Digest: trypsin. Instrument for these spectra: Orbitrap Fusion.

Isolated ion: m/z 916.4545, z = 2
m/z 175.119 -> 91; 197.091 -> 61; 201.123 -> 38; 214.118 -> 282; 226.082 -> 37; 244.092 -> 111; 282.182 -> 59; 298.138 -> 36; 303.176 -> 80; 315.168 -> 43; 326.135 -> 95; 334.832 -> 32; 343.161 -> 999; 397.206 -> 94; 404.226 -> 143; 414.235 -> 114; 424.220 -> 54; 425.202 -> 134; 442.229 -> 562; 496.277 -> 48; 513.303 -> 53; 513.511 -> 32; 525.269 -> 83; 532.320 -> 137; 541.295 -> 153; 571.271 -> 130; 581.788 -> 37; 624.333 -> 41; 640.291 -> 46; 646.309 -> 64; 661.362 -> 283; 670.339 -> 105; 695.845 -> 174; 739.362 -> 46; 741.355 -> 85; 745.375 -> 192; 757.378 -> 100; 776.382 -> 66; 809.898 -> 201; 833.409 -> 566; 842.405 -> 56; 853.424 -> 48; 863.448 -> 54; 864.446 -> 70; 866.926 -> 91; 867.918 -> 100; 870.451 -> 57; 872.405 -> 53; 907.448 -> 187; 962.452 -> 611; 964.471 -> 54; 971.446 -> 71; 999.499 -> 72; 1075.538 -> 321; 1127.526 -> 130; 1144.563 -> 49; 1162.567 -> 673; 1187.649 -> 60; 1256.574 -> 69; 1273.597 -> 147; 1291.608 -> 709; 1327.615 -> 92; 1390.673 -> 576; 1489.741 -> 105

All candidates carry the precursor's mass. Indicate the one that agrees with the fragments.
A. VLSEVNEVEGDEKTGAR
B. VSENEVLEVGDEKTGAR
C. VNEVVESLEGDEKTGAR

Choice C (VNEVVESLEGDEKTGAR). Ion types: b and y; matched: 11 for A, 9 for B and 27 for C.

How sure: 99%
Assignments: 175.119 -> y1, 197.091 -> b2-NH3, 201.123 -> int(SL), 214.118 -> b2, 226.082 -> int(NE-H2O), 244.092 -> int(NE), 303.176 -> y3, 315.168 -> a3, 326.135 -> b3-NH3, 343.161 -> b3, 404.226 -> y4, 414.235 -> a4, 424.220 -> b4-H2O, 425.202 -> b4-NH3, 442.229 -> b4, 513.303 -> a5, 532.320 -> y5, 541.295 -> b5, 581.788 -> y11 2+, 646.309 -> y12 2+, 661.362 -> y6, 670.339 -> b6, 695.845 -> y13 2+, 739.362 -> b7-H2O, 745.375 -> y14 2+, 757.378 -> b7, 776.382 -> y7, 809.898 -> y15 2+, 833.409 -> y8, 853.424 -> b8-NH3, 866.926 -> y16 2+, 870.451 -> b8, 907.448 -> p-H2O 2+, 962.452 -> y9, 999.499 -> b9, 1075.538 -> y10, 1144.563 -> y11-H2O, 1162.567 -> y11, 1273.597 -> y12-H2O, 1291.608 -> y12, 1390.673 -> y13, 1489.741 -> y14